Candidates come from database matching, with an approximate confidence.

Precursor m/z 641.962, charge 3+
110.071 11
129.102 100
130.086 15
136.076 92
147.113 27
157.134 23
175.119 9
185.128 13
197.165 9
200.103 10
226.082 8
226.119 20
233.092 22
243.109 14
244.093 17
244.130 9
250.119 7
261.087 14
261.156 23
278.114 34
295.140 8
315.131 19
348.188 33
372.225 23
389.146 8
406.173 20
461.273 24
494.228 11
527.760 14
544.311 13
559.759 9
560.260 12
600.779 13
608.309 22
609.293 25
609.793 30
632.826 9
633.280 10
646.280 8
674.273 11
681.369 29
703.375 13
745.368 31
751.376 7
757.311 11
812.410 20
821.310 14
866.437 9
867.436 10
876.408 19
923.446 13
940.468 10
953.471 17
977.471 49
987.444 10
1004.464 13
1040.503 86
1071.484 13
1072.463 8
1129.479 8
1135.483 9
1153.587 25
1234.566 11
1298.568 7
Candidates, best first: unidentified

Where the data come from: Biological source: Borreliella burgdorferi. Sample conditions: run type: fraction series; strain: B31-5A4; extract: total proteome, high pH reversed-phase fractionation; fraction: fraction 2.